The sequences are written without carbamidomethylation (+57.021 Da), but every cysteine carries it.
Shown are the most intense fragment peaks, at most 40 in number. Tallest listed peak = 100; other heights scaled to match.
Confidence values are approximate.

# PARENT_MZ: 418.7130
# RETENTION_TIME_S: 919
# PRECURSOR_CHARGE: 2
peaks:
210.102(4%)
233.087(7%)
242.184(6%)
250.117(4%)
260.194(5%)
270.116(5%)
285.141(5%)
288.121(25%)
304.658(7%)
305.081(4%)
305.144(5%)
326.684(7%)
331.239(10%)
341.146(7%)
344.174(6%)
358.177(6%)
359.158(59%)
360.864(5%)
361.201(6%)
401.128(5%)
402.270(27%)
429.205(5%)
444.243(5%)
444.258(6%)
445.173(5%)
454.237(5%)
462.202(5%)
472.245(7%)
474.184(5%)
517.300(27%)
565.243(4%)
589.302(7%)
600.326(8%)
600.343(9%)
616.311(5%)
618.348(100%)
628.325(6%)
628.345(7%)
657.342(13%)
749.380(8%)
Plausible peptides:
1. SMTDAALK (99%)
Modified residues: none
Formula: C34H61N9O13S
Theoretical neutral mass: 835.4110 Da
Share of listed intensity explained: 61%
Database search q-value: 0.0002
Protein's organism: Brucella abortus
Measured neutral mass: 835.411 Da
Residues the ladder does not order: L7-K8
Assigned peaks: {"260.194": "y2", "331.239": "y3", "402.270": "y4", "517.300": "y5", "618.348": "y6", "749.380": "y7", "242.184": "y2-H2O", "600.343": "y6-H2O", "288.121": "int. TDA", "359.158": "int. TDAA"}

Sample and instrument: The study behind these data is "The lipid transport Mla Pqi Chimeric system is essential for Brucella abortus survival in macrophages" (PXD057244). The sample analysed here came from Brucella abortus. Cells lysed with DDM buffer and sonicated; avidin blocking; MpcA-StrepTag affinity purification on MagStrep XT beads; FASP tryptic digestion; LC-MS/MS on a timsTOF Pro. Recorded for this sample: material: cell lysate; extract: Strep-tag affinity pull-down of MpcA (MagStrep XT beads). Peptides were produced with trypsin as the protease. The instrument was timsTOF Pro.